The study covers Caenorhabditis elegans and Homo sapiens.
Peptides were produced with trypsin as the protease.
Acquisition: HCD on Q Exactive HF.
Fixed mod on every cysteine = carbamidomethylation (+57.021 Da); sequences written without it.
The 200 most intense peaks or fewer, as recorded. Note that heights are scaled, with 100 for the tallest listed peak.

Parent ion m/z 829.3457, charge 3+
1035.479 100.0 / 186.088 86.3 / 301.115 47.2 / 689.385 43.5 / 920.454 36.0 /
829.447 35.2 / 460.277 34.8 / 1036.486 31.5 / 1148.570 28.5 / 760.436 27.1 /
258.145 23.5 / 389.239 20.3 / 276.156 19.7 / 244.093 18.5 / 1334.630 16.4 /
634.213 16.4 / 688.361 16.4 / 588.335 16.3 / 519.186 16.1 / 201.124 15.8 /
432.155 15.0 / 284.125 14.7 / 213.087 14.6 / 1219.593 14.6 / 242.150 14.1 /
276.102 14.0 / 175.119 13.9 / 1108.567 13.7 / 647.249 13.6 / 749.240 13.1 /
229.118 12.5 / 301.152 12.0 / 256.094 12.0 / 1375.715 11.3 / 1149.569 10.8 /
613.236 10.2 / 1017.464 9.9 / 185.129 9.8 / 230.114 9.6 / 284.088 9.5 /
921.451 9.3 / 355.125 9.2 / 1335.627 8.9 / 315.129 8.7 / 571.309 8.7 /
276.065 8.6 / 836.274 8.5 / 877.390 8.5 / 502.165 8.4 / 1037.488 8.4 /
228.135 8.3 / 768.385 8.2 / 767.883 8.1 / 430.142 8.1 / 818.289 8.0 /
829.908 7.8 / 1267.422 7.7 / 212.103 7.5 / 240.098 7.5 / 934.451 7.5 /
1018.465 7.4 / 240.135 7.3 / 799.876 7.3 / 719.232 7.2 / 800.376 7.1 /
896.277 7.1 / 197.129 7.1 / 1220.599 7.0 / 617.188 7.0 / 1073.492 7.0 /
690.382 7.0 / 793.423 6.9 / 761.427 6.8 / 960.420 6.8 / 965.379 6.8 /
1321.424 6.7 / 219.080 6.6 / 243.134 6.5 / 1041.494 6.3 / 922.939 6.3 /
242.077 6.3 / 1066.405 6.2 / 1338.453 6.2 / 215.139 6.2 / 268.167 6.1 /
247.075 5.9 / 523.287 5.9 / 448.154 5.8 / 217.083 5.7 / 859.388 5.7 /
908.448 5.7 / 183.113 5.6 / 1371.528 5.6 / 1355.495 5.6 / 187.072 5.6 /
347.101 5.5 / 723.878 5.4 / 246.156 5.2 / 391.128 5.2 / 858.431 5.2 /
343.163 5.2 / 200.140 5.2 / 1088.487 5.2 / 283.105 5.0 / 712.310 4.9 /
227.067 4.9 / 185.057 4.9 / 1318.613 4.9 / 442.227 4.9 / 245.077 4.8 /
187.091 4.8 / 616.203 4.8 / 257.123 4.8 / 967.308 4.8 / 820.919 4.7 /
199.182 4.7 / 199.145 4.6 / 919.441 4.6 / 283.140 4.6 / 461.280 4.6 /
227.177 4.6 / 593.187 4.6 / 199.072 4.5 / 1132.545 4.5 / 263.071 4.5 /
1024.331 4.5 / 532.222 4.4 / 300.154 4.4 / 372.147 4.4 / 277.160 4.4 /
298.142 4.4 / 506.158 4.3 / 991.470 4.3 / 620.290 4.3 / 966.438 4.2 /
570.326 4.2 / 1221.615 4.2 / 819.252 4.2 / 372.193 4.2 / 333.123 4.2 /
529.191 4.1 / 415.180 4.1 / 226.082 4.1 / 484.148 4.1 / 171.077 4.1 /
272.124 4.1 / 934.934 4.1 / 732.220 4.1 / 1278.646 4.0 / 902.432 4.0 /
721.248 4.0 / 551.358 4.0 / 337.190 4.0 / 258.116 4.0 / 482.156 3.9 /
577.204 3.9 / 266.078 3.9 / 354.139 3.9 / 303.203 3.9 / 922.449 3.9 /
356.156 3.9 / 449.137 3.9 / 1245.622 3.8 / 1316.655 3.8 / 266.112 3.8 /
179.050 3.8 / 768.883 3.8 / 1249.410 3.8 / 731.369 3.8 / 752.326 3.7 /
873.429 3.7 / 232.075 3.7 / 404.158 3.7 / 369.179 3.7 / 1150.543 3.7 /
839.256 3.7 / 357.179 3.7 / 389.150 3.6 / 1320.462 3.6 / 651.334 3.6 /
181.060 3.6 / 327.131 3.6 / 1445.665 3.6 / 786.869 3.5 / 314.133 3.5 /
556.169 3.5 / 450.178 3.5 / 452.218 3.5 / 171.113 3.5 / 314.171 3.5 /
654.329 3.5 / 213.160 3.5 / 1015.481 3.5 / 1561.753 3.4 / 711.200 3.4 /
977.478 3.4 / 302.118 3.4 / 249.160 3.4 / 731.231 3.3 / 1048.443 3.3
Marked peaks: 276.16 is y_2; 389.24 is y_3; 460.28 is y_4; 588.34 is y_5; 689.39 is y_6; 920.45 is y_8; 1035.48 is y_9; 1148.57 is y_10; 1219.59 is y_11; 1334.63 is y_12; 186.09 is b_2; 301.12 is b_3; 432.16 is b_4; 519.19 is b_5; 634.21 is b_6; 749.24 is b_7; 896.28 is b_8; 1024.33 is b_9; 1267.42 is b_11; 1338.45 is b_12; 258.15 is y_2-18; 570.33 is y_5-18; 571.31 is y_5-17; 902.43 is y_8-18; 452.22 is y_8-17^2; 1017.46 is y_9-18; 1445.67 is y_13-17; 786.87 is y_14-18^2; 283.11 is b_3-18; 284.09 is b_3-17; 502.17 is b_5-17; 616.20 is b_6-18; 617.19 is b_6-17; 731.23 is b_7-18; 732.22 is b_7-17; 1249.41 is b_11-18; 1320.46 is b_12-18; 1321.42 is b_12-17; 404.16 is a_4; 721.25 is a_7; 185.13 is AI internal; 187.07 is AD internal; 201.12 is ID-28 internal; 212.10 is TQ-18 internal; 215.14 is LE-28 internal; 219.08 is MS internal; 229.12 is ID internal; 230.11 is TQ internal; 232.08 is CA internal; 243.13 is LE internal; 244.09 is QD internal; 247.08 is DM internal; 257.12 is QQ internal; 263.07 is DM(ox) internal; 276.07 is DC internal; 276.10 is M(ox)Q internal; 283.14 is ATQ-18 internal; 300.15 is DAI internal; 301.15 is ATQ internal; 314.17 is ALE internal; 315.13 is QDA internal; 333.12 is CAT internal; 347.10 is DCA internal; 389.15 is IDC internal; 391.13 is DM(ox)Q internal; 415.18 is DAID internal; 442.23 is QALE internal; 448.15 is DCAT internal; 449.14 is DMSD internal; 506.16 is DDM(ox)Q internal; 187.09 is b_2 M+1; 277.16 is y_2 M+1; 302.12 is b_3 M+1; 461.28 is y_4 M+1; 690.38 is y_6 M+1; 921.45 is y_8 M+1; 922.45 is y_8 M+2; 1018.47 is y_9-18 M+1; 1036.49 is y_9 M+1; 1037.49 is y_9 M+2; 1149.57 is y_10 M+1; 1220.60 is y_11 M+1; 1335.63 is y_12 M+1
Rank 1: NADMSDDM(ox)QQDAIDCATQALEK
Estimated confidence: 99%
Modifications: oxidation on M8
Molecular formula: C96H156N28O43S3
Theoretical neutral mass: 2485.0043 Da
Intensity explained: 58%
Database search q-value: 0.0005
Protein match: Dynein light chain 1, cytoplasmic (dlc-1, Q22799)
Measured neutral mass: 2485.015 Da
Order not fixed by the main ion series: N1-A2, C15-A16, E21-K22